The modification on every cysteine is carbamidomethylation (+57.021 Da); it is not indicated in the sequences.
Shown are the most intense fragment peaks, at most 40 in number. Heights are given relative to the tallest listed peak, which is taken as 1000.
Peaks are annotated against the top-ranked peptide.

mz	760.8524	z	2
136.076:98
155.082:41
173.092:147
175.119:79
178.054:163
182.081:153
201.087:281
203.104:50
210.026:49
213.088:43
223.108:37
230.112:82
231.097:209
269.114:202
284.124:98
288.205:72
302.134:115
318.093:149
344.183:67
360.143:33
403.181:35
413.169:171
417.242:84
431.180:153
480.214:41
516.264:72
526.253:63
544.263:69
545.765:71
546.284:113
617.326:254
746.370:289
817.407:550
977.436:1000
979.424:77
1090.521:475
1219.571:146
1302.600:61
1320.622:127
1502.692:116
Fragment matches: 175.12 [y1 +R], 288.21 [y2 +L], 417.24 [y3 +E], 546.28 [y4 +E], 617.33 [y5 +A], 746.37 [y6 +E], 817.41 [y7 +A], 977.44 [y8 +C], 1090.52 [y9 +L], 545.77 [y9²⁺], 1219.57 [y10 +E], 1320.62 [y11 +T], 201.09 [b2 +AE], 302.13 [b3 +T], 431.18 [b4 +E], 544.26 [b5 +L], 480.21 [y8-H2O²⁺], 1302.60 [y11-H2O], 284.12 [b3-H2O], 413.17 [b4-H2O], 526.25 [b5-H2O], 173.09 [a2], 403.18 [a4], 516.26 [a5], 203.10 [int. ET-CO], 213.09 [int. ET-H2O], 231.10 [int. ET], 344.18 [int. TEL], 360.14 [int. ETE]
Leading candidate: AETELCAEAEELR - very likely, 90%
Mods: only the fixed ones; Theoretical neutral mass: 1519.6824 Da; Precursor error: +5.1 ppm; Cleavages seen: 11 of 12; Precursor neutral mass: 1519.690 Da; Termini: one end was not made by the enzyme

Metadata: The origin of the sample is Homo sapiens. Sample details: strain: HEK293T; material: cell lysate immunoprecipitate; genotype: overexpression of tagged ZMYND8, ubiquitin and SPOP. Digest: trypsin. Note that the instrument was LTQ Orbitrap Elite. Note that fragments of known charge are reported as if singly charged.